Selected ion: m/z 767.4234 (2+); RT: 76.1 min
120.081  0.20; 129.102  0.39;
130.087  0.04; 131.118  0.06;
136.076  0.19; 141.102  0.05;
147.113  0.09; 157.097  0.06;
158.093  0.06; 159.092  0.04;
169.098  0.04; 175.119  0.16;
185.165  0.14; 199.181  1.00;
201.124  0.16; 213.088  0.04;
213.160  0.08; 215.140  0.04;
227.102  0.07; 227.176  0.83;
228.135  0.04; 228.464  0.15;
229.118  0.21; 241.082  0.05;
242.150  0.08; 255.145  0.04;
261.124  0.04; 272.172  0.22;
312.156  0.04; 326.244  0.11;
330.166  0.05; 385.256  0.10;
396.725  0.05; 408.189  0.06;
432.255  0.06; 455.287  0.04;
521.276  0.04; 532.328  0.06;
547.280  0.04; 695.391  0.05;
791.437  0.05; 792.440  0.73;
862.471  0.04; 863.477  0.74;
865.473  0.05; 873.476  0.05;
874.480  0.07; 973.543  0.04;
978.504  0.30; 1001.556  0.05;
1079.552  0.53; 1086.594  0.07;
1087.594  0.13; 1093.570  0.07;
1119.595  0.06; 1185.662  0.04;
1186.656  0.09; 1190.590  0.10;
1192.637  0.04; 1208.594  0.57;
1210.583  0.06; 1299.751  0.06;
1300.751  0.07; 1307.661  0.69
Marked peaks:
- 175.119: y1
- 272.172: y2
- 385.256: y3
- 532.328: y4
- 695.391: y5
- 792.440: y6
- 396.725: y6 2+
- 863.477: y7
- 978.504: y8
- 1079.552: y9
- 1208.594: y10
- 1307.661: y11
- 227.176: b2
- 326.244: b3
- 455.287: b4
- 158.093: y1-NH3
- 255.145: y2-NH3
- 1190.590: y10-H2O
- 199.181: a2
- 141.102: int(AP-CO)
- 169.098: int(AP)
- 185.165: int(IV-CO)
- 201.124: int(VE-CO)
- 213.160: int(IV)
- 229.118: int(VE)
- 261.124: int(PY)
- 312.156: int(VET-H2O)
- 330.166: int(VET)
- 408.189: int(PYF)
- 521.276: int(PYFL)
- 120.081: Imm-F
- 136.076: Imm-Y
First choice: IIVETDAPYFLPR
Match probability: 90%
Formula: C73H112N16O20; Intensity explained: 77%; From protein: 3'-5' RNA nuclease TATDN2 (TATDN2, Q93075); Residues: 702-714; Taxon: Homo sapiens; Neutral mass: 1532.832 Da; Residues the ladder does not order: none
Probable co-eluting peptide: GVLQEEEDVLVNVNLVDKER [z=3] - b2 157.097, y3 432.255, y4 547.280, y7 873.476, y9 1086.594, y10 1185.662

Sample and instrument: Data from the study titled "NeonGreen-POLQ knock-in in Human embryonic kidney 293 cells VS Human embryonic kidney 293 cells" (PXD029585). The sample under study is from Homo sapiens. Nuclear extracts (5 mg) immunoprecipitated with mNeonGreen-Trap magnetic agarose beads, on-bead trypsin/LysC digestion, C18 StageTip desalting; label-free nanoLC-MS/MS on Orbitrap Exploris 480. enzyme=trypsin. These are HCD spectra acquired on Orbitrap Exploris 480.